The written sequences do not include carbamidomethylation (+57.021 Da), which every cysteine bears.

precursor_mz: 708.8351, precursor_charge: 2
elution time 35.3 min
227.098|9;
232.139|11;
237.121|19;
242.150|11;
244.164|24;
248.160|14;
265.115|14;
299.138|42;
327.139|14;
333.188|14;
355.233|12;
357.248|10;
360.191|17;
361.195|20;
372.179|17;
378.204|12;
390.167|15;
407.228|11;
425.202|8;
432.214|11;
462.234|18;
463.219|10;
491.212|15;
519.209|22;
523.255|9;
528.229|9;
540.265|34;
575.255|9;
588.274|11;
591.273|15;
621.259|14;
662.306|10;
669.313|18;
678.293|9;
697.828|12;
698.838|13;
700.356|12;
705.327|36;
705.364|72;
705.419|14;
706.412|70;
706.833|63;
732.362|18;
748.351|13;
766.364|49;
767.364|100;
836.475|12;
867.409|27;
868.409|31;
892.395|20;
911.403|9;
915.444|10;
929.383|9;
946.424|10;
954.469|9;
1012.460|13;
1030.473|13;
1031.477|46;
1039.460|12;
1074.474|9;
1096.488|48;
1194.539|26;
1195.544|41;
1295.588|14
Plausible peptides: {"GVSVYADGSFEGTK": 0.60}
Observed mass: 1415.656 Da
Assignments:
248.160,y2
911.403,y9
1074.474,y10

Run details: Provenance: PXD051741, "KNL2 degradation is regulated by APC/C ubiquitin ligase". The analysed material came from Arabidopsis thaliana. Conditions of this sample: extract: IgG bead affinity purification, in-gel tryptic digest. The peptides result from digestion with trypsin. Mass spectrometer used: maXis.